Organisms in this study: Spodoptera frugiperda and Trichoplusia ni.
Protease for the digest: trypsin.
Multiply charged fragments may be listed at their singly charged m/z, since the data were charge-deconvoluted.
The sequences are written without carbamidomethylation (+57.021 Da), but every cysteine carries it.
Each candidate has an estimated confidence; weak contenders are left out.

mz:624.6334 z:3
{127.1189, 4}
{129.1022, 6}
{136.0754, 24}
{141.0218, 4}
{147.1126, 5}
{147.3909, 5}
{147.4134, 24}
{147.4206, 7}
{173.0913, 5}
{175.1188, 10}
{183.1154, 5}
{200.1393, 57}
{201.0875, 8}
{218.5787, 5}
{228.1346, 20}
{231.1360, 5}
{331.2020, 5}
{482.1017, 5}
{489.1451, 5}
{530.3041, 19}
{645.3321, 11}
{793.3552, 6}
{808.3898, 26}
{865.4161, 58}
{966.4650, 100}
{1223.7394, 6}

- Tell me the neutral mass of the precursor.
  Neutral mass = 3 × (m/z − 1.00728) = 1870.878 Da.

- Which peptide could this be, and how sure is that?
  NISGGYNSLTGYDNQIR (prob. 99%)

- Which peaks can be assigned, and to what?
  136.0754 imm. Y | 175.1188 y1 | 200.1393 a2 | 228.1346 b2 | 530.3041 y4 | 645.3321 y5 | 793.3552 b8 | 808.3898 y6 | 865.4161 y7 | 966.4650 y8

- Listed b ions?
  b2 and b8.